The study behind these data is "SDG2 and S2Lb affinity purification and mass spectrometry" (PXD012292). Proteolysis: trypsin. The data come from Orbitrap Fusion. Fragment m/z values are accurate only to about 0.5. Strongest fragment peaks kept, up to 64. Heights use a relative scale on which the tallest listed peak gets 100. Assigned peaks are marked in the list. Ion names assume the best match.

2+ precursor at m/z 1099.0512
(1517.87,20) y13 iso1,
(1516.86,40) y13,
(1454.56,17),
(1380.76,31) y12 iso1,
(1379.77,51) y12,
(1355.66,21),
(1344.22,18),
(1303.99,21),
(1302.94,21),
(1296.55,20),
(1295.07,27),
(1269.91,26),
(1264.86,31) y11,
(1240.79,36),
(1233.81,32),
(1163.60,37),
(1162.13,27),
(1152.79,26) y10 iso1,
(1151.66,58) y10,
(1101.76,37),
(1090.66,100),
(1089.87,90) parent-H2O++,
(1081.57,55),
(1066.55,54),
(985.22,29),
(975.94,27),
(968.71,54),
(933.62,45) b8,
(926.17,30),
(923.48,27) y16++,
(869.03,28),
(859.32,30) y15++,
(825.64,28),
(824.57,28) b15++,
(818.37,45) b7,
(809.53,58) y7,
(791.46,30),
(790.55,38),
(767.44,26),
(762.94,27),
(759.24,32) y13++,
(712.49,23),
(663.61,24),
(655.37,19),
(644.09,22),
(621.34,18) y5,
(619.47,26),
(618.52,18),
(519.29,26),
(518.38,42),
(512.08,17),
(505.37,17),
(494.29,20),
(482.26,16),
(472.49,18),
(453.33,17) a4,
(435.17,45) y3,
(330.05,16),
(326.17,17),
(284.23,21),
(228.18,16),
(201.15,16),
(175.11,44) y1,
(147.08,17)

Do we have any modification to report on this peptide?
No.

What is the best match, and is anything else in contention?
GFFEVTHDITQLTSADFLR
Assignment confidence: high

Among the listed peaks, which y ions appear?
y1, y3, y5, y7, y10, y11, y12, y13, y15 and y16.

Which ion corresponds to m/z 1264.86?
For m/z 1264.86, the assignment is y11: the last 11 residues (ITQLTSADFLR), charge 1+.

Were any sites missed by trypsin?
Zero.

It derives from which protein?
Catalase-1 (CAT1, Q96528), residues 73 to 91; it is shared, with other genes numbering 1.